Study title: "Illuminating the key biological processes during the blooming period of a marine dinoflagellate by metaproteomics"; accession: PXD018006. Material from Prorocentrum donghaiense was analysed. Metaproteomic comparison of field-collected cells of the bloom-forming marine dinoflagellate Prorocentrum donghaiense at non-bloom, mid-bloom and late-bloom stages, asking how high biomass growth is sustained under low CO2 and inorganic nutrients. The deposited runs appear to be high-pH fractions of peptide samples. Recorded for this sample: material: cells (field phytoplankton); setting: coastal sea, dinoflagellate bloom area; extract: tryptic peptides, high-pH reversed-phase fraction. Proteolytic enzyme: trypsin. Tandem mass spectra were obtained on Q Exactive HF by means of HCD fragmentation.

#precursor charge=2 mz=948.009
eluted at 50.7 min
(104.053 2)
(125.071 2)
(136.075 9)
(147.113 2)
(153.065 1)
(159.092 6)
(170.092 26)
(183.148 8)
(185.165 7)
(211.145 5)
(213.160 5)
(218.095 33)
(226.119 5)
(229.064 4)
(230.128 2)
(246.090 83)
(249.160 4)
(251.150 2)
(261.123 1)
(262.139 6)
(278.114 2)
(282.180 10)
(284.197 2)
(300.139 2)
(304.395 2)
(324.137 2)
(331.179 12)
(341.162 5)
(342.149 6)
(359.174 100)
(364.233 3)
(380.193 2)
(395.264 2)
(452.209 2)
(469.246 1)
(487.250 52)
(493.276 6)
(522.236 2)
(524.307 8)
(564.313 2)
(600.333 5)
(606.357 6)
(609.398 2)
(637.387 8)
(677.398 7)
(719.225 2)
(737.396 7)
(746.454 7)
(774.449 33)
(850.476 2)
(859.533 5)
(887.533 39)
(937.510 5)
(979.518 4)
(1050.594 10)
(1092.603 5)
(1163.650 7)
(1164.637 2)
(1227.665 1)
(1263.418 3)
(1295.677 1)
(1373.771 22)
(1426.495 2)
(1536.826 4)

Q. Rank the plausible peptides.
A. NMLYPLALELHIPQDK
Probability: 0.99

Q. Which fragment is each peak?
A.
y1+ 147.11
y2+ 262.14
y4+ 487.25
y5+ 600.33
y6+ 737.40
y7+ 850.48
y8+ 979.52
y9+ 1092.60
y10+ 1163.65
y12+ 1373.77
y13+ 1536.83
b2+ 246.09
b3+ 359.17
b4+ 522.24
b11+ 1295.68
b2-NH3+ 229.06
b3-H2O+ 341.16
b3-NH3+ 342.15
a2+ 218.10
a3+ 331.18
internal PL-CO 183.15
internal PL 211.15
internal PQ 226.12
internal LH 251.15
internal YP 261.12
internal PLA 282.18
internal LHI 364.23
internal ELH 380.19
internal PLAL 395.26
internal LELH 493.28
internal PLALE 524.31
internal PLALEL 637.39
imm. M 104.05
imm. Y 136.08

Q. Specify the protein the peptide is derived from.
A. phosphoserine phosphatase (PCOR1329_LOCUS36583, A0ABN9T8E8, Prorocentrum cordatum), residues 183 to 198; number of other genes with the same peptide: 1.

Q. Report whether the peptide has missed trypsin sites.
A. None.

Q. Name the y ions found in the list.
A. y1, y2, y4, y5, y6, y7, y8, y9, y10, y12 and y13.

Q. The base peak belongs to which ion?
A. That's b3+ at m/z 359.174, in other words the first 3 residues (NML), charge 1+.